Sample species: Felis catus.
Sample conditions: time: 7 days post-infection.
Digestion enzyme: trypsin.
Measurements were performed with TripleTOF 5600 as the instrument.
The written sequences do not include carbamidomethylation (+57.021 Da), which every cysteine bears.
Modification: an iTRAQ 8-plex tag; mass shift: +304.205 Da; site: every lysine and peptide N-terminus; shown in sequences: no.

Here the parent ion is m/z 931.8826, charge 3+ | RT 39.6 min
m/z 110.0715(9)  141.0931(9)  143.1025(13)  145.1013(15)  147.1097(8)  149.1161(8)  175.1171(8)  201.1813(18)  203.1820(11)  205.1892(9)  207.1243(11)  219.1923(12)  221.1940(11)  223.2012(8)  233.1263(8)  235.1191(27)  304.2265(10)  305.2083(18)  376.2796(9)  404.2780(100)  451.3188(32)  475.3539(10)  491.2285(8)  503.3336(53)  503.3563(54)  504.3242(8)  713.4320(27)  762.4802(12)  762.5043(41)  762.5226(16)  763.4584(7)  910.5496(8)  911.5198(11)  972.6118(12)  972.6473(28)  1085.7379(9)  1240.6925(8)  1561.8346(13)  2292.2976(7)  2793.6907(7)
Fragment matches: [(451.32, "y1"), (762.50, "y4"), (972.65, "y6"), (1085.74, "y7"), (404.28, "b1"), (503.36, "b2"), (763.46, "b4"), (910.55, "b5"), (1240.69, "b8"), (1561.83, "b11"), (376.28, "a1"), (475.35, "a2"), (207.12, "internal-PH-CO"), (235.12, "internal-PH"), (110.07, "Imm-H")]
Call: VVPYFTQTPHSFLPLPTIK
Certainty: near certain, 99%
Chemical formula: C121[13C]14H209N29[15N]2O32; Error: +6.1 ppm; Bonds covered: 10 of 18; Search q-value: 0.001; From protein: Heparan sulfate proteoglycan 2 (HSPG2, A0ABI8AJX6); Residues: 3689-3707; Precursor neutral mass: 2792.626 Da; Residues whose order the peaks leave open: P3-Y4, T6-T8, P9-S11, P14-L15, P16-I18